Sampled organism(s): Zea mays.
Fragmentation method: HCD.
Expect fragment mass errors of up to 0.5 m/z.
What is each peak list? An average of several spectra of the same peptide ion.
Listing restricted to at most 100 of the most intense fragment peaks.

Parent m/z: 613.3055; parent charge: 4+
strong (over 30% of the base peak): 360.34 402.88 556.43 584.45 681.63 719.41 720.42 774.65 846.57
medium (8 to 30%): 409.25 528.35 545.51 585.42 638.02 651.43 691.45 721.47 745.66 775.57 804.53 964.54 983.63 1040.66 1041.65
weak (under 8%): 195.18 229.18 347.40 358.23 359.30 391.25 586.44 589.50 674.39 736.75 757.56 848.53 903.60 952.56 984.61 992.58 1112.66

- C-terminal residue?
  R, arginine.

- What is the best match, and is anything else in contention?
  #1 HRDFYIAGESYAGHYVPQLAR, 99%

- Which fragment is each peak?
  229.18 [y2-NH3+]; 360.34 [b5++]; 391.25 [b3-H2O+]; 409.25 [b3+]; 528.35 [a4+]; 545.51 [b9++]; 556.43 [y10++ or b4+]; 584.45 [y5+]; 585.42 [y5+ isotope]; 638.02 [y11++]; 681.63 [y12++]; 691.45 [a5+]; 719.41 [b5+]; 720.42 [b5+ isotope]; 774.65 [y14++]; 804.53 [a6+]; 846.57 [y7+]; 903.60 [b7+]; 983.63 [y8+]; 984.61 [y8+ isotope]; 1040.66 [y9+]; 1041.65 [y9+ isotope]

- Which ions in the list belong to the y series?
  y5, y7, y8, y9, y11, y12 and y14.

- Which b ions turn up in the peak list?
  b3, b5, b7 and b9.

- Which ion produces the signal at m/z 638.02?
  The signal at m/z 638.02 is annotated y11++: the last 11 residues (YAGHYVPQLAR), charge 2+.